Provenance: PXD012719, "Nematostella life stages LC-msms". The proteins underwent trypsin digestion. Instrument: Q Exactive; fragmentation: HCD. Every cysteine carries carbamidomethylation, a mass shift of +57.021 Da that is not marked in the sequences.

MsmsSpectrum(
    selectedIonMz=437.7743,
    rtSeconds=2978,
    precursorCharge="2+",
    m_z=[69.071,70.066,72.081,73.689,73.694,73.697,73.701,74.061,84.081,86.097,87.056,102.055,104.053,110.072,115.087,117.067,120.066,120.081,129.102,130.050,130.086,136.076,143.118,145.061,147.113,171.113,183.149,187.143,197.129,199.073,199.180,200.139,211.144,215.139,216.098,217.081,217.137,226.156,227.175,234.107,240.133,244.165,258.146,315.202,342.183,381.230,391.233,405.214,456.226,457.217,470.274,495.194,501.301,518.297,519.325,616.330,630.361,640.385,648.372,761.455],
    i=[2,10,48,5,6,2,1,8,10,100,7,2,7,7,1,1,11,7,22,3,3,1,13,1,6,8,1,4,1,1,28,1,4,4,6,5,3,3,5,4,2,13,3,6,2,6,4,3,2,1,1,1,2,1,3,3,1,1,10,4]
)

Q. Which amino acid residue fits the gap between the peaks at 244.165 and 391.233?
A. Gap 147.068: phenylalanine (F), residue mass 147.068.

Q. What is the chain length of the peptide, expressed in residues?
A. 7 residues in total.

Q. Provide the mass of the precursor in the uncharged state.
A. 873.534 Da = 2 × (m/z − 1.00728).

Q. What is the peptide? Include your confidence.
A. {"IIEKFPK": "99%"}

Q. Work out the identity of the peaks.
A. 70.066 Imm-P, 84.081 Imm-K-NH3, 86.097 Imm-L/I, 102.055 Imm-E, 120.081 Imm-F, 129.102 y1-H2O, 130.086 y1-NH3, 147.113 y1, 199.180 a2, 226.156 y2-H2O, 227.175 b2, 240.133 internal EK-H2O, 244.165 y2, 258.146 internal EK, 381.230 y6(2+), 391.233 y3, 405.214 internal EKF, 518.297 internal IEKF, 519.325 y4, 630.361 y5-H2O, 648.372 y5, 761.455 y6

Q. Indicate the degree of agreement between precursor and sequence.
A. The calculated m/z comes out at 437.7735, for an error of +1.9 ppm.